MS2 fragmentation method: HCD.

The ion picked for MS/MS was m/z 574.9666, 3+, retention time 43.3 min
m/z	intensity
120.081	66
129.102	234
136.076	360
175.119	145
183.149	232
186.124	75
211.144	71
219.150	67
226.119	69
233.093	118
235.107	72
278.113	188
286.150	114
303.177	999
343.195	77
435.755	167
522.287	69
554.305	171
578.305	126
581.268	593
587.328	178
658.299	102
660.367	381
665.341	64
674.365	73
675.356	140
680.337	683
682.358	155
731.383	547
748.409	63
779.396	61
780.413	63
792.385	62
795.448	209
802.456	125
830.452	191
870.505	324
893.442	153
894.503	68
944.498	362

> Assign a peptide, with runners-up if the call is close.
RYGPLSGVNVVYDQR (high, 99%)

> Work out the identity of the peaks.
175.119 is y1 | 303.177 is y2 | 581.268 is y4 | 680.337 is y5 | 779.396 is y6 | 893.442 is y7 | 587.328 is b5 | 674.365 is b6 | 731.383 is b7 | 830.452 is b8 | 944.498 is b9 | 522.287 is b10^2+ | 286.150 is y2-NH3 | 665.341 is y12-NH3^2+ | 802.456 is a8 | 183.149 is int(PL-CO) | 211.144 is int(PL) | 136.076 is imm Y

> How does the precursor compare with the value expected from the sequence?
theoretical_mz=574.9689; error=-4.0 ppm.

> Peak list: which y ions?
y1, y2, y4, y5, y6 and y7.